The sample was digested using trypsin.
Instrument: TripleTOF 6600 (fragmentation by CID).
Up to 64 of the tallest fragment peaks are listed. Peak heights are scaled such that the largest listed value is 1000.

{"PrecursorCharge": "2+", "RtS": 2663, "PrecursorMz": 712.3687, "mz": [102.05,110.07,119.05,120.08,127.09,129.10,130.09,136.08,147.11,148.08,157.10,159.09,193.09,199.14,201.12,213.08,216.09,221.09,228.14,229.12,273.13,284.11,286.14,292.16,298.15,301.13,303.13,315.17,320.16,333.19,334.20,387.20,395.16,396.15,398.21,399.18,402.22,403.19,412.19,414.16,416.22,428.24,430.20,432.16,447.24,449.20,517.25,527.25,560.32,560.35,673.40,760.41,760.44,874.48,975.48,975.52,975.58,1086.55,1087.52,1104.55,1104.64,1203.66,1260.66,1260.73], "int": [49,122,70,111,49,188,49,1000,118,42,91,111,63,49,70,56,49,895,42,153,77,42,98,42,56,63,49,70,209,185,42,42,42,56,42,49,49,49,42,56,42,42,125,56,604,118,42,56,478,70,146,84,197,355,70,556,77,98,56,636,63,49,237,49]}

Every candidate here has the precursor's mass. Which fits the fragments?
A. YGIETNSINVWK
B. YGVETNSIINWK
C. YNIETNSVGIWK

The answer is YGVETNSIINWK, option B. How many b and y ions does each candidate match? 5 for A, 14 for B and 4 for C.

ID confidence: very high, 99%
Fragment assignments:
136.08 Y immonium
221.09 b2+
1104.55 y9+
447.24 y3+
975.52 y8+
560.32 y4+
874.48 y7+
1260.66 y11+
320.16 b3+
760.44 y6+
129.10 y1-H2O+
333.19 y2+
229.12 int VE
673.40 y5+
430.20 y3-NH3+
147.11 y1+
449.20 b4+
159.09 W immonium
286.14 int GVE
1086.55 y9-H2O+
157.10 int GV
315.17 int NSI
301.13 int NW
102.05 E immonium
130.09 y1-NH3+
303.13 int TNS
1203.66 y10+
228.14 int IN
292.16 a3+